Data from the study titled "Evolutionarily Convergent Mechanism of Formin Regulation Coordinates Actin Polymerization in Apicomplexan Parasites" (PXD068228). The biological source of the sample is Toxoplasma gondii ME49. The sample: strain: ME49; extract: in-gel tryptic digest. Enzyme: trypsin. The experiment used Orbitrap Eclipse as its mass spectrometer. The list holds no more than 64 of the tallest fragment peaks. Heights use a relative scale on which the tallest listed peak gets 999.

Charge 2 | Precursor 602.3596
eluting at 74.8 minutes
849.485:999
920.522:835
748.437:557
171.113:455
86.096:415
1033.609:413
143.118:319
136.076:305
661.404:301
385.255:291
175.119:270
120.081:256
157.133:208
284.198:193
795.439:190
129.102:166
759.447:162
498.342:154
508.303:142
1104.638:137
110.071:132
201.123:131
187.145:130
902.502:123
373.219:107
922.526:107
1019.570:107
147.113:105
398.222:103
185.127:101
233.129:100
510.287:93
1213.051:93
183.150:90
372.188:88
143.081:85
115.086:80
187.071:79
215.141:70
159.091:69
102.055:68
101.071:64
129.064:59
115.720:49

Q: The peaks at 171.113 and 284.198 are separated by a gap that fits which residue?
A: The peaks are 113.085 apart, matching leucine or isoleucine (L/I) with residue mass 113.084.

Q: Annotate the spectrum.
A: 86.10 -> immonium L/I | 136.08 -> immonium Y | 143.12 -> a2 | 157.13 -> internal-AL-CO | 171.11 -> b2 | 175.12 -> y1 | 185.13 -> internal-AL | 284.20 -> b3 | 385.26 -> y3 | 498.34 -> y4 | 508.30 -> y9-H2O 2+ | 661.40 -> y5 | 748.44 -> y6 | 849.49 -> y7 | 902.50 -> y8-H2O | 920.52 -> y8 | 1033.61 -> y9 | 1104.64 -> y10

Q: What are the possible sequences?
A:
1) VALATSYIPLR, 0.99

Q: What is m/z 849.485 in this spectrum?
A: The peak at m/z 849.485 is y7: the last 7 residues (TSYIPLR), charge 1+.